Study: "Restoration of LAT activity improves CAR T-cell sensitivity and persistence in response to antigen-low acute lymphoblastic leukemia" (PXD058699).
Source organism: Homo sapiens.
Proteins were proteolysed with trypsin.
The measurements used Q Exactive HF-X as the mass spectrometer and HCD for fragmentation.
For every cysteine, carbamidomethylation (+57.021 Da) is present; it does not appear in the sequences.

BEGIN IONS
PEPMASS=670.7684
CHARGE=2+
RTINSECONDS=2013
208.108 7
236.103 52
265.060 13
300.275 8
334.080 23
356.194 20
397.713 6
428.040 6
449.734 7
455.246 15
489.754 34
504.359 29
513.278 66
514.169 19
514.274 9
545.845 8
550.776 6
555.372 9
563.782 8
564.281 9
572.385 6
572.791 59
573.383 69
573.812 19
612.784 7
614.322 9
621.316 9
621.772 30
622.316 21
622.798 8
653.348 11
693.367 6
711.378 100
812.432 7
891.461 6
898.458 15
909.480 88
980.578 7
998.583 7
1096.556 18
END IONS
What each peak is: 513.278 y5, 614.322 y6 +T, 711.378 y7 +P, 356.194 y7 2+, 812.432 y8 +T, 909.480 y9 +P, 455.246 y9 2+, 265.060 b2 +S(+79.97)P, 693.367 y7-H2O, 397.713 y8-H2O 2+, 891.461 y9-H2O, 489.754 y10-H3PO4 2+, 334.080 b3-H3PO4, 621.772 precursor-H3PO4 2+
Plausible peptides:
- S(+79.97)PS(+79.97)PTPTPGPSR - 99%
Modified residues: phosphorylation on S1 and phosphorylation on S3 | Elemental formula: C50H83N15O24P2 | Monoisotopic mass: 1339.5211 Da | Error: +0.9 ppm | Intensity explained: 49% | Protein match: Histone H3-like centromeric protein A (CENPA, P49450) | Location: 17-28 | Observed mass: 1339.522 Da | Order taken from the database: S1-P2, P8-R12